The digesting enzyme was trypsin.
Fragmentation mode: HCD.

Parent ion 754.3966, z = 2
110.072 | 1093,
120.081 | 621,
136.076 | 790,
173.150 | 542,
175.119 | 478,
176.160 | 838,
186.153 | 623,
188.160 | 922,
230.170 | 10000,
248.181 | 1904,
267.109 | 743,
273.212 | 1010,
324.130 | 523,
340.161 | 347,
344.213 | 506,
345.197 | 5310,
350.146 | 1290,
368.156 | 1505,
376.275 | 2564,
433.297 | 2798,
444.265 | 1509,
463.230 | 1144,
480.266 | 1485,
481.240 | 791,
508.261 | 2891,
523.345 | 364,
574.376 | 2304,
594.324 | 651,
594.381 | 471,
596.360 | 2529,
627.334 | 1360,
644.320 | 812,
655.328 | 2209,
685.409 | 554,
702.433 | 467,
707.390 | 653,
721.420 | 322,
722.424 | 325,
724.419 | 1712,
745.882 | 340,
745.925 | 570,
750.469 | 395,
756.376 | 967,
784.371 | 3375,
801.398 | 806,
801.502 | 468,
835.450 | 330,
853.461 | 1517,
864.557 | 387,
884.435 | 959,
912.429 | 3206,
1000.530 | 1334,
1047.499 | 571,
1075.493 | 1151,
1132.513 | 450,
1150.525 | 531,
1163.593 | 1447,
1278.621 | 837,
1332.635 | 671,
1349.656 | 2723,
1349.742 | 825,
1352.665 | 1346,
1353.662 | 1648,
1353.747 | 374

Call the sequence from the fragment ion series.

The precursor appears at m/z 754.3966 with charge 2+; its neutral mass is 1506.779 Da.

With water plus a proton (19.018) as the starting point, the y ladder from the C-terminus reads:
y1 376.275: +357.257 = K(+229.16)
y2 433.297: +57.022 = G
y3 596.360: +163.063 = Y
y4 724.419: +128.059 = Q
y5 853.461: +129.042 = E
y6 1000.530: +147.069 = F
y7 1163.593: +163.063 = Y
Subtracting the last y ion from MH+: 344.19 = D with the terminal +229.16

b ions read from the N-terminal end; the starting point is a proton (1.007):
b1 345.197: +344.190 = D with the terminal +229.16
b2 508.261: +163.064 = Y
b3 655.328: +147.067 = F
b4 784.371: +129.043 = E
b5 912.429: +128.058 = Q
b6 1075.493: +163.064 = Y
b7 1132.513: +57.020 = G
Last b ion to whole peptide (MH+, less water): 357.26 = K(+229.16)

The assignment is (+229.16)-DYFEQYGK(+229.16), and calculation gives its mass as 1506.776 Da.

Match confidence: 0.99
What each peak is: tag ion 230.170 | b1 345.197 | b4 784.371 | b5 912.429 | b2 508.261 | y2 433.297 | y1 376.275 | y3 596.360 | b3 655.328 | y4 724.419 | y5 853.461 | a2 480.266 | y7 1163.593 | a3 627.334 | y6 1000.530 | b6 1075.493 | a4 756.376 | a5 884.435 | imm(Y) 136.076 | y4-NH3 707.390 | imm(F) 120.081 | a6 1047.499 | b7 1132.513 | prec-NH3 2+ 745.882 | y5-H2O 835.450